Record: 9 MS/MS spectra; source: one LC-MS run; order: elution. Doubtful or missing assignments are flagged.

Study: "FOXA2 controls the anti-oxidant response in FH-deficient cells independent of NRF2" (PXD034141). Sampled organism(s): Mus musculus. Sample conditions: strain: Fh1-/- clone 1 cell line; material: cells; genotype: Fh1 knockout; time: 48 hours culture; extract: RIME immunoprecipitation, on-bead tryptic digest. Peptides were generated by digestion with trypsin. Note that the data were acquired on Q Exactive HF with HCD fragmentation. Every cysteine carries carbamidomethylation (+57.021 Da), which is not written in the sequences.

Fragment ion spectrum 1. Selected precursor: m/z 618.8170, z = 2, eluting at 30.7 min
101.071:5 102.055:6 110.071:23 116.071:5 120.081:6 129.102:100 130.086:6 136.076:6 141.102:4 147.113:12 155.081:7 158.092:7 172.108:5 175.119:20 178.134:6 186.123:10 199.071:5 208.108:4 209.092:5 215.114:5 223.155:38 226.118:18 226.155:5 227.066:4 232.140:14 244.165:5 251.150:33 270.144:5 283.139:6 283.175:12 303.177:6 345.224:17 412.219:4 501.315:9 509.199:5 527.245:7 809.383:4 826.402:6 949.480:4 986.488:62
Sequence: HLPNLTEEQR
P(correct): 55%
Not ruled out: none found
Explained peaks:
ion	m/z
Imm-Q	101.071
Imm-E	102.055
Imm-H	110.071
y1-NH3	158.092
y1	175.119
a2	223.155
b2	251.150
y2	303.177
y8	986.488

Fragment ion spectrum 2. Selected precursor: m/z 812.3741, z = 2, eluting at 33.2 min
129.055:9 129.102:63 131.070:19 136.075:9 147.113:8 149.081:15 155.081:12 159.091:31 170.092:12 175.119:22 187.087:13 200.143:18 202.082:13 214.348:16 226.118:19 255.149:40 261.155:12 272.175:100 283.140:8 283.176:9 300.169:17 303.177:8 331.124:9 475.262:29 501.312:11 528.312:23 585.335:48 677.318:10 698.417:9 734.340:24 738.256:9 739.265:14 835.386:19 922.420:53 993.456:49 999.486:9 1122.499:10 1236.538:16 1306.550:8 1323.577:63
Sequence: WISNEASTGSDTAQR selected as M+1
P(correct): 99%
Not ruled out: none found
Modified residues: none | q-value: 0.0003 | Source protein: Coiled-coil domain-containing protein 14 (Ccdc14, Q8K2J4) | Protein positions: 171-185
Explained peaks:
ion	m/z
Imm-W	159.091
y1	175.119
int(SN)	202.082
a2	272.175
b2	300.169
y2	303.177
int(SNE)	331.124
y4	475.262
y6	677.318
y7	734.340
y8	835.386
y9	922.420
y10	993.456
y11	1122.499
y12	1236.538
y13-NH3	1306.550
y13	1323.577

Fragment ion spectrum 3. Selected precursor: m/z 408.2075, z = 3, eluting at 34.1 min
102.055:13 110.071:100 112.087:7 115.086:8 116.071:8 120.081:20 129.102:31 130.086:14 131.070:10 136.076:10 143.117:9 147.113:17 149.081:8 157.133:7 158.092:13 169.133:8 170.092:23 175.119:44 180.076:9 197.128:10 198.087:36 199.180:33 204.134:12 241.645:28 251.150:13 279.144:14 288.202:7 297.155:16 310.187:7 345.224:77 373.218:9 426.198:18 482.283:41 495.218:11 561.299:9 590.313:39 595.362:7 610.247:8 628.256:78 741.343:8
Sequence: QS(-h2o)VESDIHGLR
P(correct): 85%
Not ruled out: none found
Modified residues: dehydration on S2 | Precursor mass error: -7.8 ppm | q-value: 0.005 | Source protein: Keratin, type I cytoskeletal 18 (Krt18, P05784) | Protein positions: 169-179
Explained peaks:
ion	m/z
Imm-E	102.055
Imm-H	110.071
Imm-R-NH3	112.087
y1-NH3	158.092
a2	170.092
y1	175.119
b2-H2O	180.076
b2	198.087
y4²⁺	241.645
int(IH)	251.150
b3-H2O	279.144
y2	288.202
b3	297.155
y3	345.224
b4	426.198
y4	482.283
b5-H2O	495.218
y5	595.362
b6-H2O	610.247
b6	628.256
b7	741.343

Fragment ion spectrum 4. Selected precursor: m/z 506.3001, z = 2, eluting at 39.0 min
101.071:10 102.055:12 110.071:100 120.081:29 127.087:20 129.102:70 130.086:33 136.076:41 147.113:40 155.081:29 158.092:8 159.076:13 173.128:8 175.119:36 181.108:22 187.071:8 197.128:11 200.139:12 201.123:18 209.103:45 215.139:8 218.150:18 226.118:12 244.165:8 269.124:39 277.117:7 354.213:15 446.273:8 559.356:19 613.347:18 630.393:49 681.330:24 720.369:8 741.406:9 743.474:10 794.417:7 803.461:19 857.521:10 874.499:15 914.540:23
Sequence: PGNIALVTAR
P(correct): 99%
Not ruled out: none found
Modified residues: none | Precursor mass error: -1.6 ppm | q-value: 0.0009 | Source protein: Coiled-coil domain-containing protein 137 (Ccdc137, Q8R0K4) | Protein positions: 4-13
Explained peaks:
ion	m/z
a2	127.087
b2	155.081
y1-NH3	158.092
y1	175.119
b3	269.124
y4	446.273
y5	559.356
y6	630.393
y7	743.474
y8	857.521
y9	914.540

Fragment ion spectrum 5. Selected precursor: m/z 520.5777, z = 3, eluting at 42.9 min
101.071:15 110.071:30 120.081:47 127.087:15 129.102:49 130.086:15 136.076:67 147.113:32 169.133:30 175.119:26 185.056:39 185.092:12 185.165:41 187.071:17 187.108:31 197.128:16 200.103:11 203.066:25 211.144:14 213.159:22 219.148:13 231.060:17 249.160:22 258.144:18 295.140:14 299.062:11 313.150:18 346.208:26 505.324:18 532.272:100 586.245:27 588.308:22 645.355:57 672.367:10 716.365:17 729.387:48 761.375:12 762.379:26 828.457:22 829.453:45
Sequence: DDPSQSAN(deam)VLGEAQK
P(correct): 60%
Not ruled out: DDPSQ(deam)SANVLGEAQK (confidence 10%); DDPSQSANVLGEAQK selected as M+1 (confidence 10%)
Source protein: Immunoglobulin G-binding protein A (spa, P38507) | Protein positions: 70-84
Explained peaks for the first candidate:
ion	m/z
Imm-Q	101.071
y1-H2O	129.102
y1-NH3	130.086
y1	147.113
a2	203.066
b2	231.060
y2-NH3	258.144
int(PSQ-H2O)	295.140
int(PSQ)	313.150
y3	346.208
y5	532.272
int(PSQSAN(deam))	586.245
y6	645.355

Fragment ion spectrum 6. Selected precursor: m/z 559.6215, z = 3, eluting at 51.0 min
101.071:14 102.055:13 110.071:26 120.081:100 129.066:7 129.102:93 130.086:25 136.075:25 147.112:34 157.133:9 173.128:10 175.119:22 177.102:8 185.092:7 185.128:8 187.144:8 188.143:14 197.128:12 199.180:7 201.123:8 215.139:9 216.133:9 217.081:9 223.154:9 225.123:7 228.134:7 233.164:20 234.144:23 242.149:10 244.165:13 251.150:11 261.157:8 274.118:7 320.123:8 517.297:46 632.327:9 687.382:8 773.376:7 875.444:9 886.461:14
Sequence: (ac)-NGFIQSLKDDPSVSK
P(correct): 30%
Not ruled out: none found
Explained peaks:
ion	m/z
Imm-Q	101.071
Imm-F	120.081
a1	129.066
y1-H2O	129.102
y1-NH3	130.086
y1	147.112
y2-H2O	216.133
y2	234.144
y5	517.297
y6	632.327
y8	875.444

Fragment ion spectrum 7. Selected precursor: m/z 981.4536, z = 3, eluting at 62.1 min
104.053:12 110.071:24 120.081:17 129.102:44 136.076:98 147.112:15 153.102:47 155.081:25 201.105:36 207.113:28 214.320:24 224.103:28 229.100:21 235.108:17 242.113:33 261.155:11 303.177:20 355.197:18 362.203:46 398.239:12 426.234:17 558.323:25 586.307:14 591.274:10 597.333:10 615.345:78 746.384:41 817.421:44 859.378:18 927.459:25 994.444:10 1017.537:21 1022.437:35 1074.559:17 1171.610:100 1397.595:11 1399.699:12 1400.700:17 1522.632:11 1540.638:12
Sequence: AYEQVMHYPGGYGSPMPGSLAMGPVTNK selected as M+3
P(correct): 99%
Not ruled out: none found
Modified residues: none | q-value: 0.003 | Source protein: Hepatocyte nuclear factor 3-beta (Foxa2, P35583) | Protein positions: 405-432
Explained peaks:
ion	m/z
Imm-M	104.053
Imm-H	110.071
y1-H2O	129.102
Imm-Y	136.076
y1	147.112
int(PG)	155.081
int(PM-CO)	201.105
a2	207.113
int(GSP-H2O)	224.103
int(PM)	229.100
b2	235.108
int(GSP)	242.113
y2	261.155
int(PGSL)	355.197
y3	362.203
int(PGSLA)	426.234
y5	558.323
y12²⁺	586.307
b5	591.274
y6-H2O	597.333
y6	615.345
y7	746.384
y8	817.421
b7	859.378
a8	994.444
y10	1017.537
b8	1022.437
y11	1074.559
y12	1171.610
y14	1399.699
y14 isotope	1400.700
b14-H2O	1522.632
b14	1540.638

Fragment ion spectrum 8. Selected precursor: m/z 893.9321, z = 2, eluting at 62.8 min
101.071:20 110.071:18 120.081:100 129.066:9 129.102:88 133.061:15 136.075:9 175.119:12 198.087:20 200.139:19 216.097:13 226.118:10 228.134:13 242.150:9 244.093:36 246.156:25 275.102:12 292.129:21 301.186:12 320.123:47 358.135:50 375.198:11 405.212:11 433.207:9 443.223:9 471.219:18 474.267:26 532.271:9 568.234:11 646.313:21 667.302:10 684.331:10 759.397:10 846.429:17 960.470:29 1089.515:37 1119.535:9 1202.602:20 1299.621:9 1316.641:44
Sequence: N(deam)QNINLENSLGDVEAR
P(correct): 80%
Not ruled out: NQ(deam)NINLENSLGDVEAR (confidence 20%)
Too few site-determining ions to place the modification firmly.
Source protein: Keratin, type I cytoskeletal 18 (Krt18, P05784) | Protein positions: 308-323
Explained peaks for the first candidate:
ion	m/z
Imm-Q	101.071
y1	175.119
int(NI-CO)	200.139
a2	216.097
int(NI)	228.134
b2	244.093
y2	246.156
b3	358.135
y3	375.198
a4	443.223
b4	471.219
y4	474.267
b5-NH3	568.234
y6	646.313
y7	759.397
y8	846.429
y9	960.470
y10	1089.515
y11	1202.602
y12-NH3	1299.621
y12	1316.641

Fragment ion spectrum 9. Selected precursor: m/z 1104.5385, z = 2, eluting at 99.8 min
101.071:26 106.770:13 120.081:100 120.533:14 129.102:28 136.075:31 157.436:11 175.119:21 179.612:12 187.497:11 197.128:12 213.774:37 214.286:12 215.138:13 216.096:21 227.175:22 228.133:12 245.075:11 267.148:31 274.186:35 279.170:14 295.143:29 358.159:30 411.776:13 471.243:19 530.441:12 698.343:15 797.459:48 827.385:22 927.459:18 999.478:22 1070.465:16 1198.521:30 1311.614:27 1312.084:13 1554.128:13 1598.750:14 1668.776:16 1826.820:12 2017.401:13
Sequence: RSPEDLEENQILEDIFFI selected as M+1
P(correct): 90%
Not ruled out: none found
Modified residues: none | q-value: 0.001
Explained peaks:
ion	m/z
Imm-Q	101.071
Imm-F	120.081
y2	279.170
int(EDL)	358.159
int(ILED)	471.243
b6	698.343
b7	827.385
b9	1070.465
b10	1198.521
b11	1311.614
b14	1668.776